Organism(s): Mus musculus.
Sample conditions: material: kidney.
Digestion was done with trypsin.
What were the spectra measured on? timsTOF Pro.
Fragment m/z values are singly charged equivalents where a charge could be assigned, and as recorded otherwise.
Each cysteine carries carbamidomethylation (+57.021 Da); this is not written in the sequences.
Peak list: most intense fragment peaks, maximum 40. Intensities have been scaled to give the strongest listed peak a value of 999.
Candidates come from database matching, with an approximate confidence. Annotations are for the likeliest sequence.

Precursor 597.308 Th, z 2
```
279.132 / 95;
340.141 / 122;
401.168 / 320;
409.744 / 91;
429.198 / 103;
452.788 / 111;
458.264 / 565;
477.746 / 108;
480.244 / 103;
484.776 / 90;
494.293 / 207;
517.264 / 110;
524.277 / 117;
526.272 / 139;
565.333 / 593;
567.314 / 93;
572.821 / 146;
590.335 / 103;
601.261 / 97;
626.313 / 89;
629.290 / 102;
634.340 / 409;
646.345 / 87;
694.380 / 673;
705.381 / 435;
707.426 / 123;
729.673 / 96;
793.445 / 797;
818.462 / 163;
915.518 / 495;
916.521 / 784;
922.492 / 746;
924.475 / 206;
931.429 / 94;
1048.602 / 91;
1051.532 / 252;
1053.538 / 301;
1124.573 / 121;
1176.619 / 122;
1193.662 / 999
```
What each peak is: 494.293 is y3; 565.333 is y4; 694.380 is y5; 793.445 is y6; 922.492 is y7; 1051.532 is y8; 526.272 is y8^2; 401.168 is b4; 629.290 is b6; 517.264 is y8-H2O^2; 429.198 is int AEEV
Suggested sequence: AAEEVEAK[+72.0211]FK (moderate); AAEEVEAKFK[+72.0211] (very weak)
Localization is not certain.
Source protein: MICOS complex subunit Mic19 (Chchd3, Q9CRB9) | Organism: Mus musculus | Precursor neutral mass: 1192.601 Da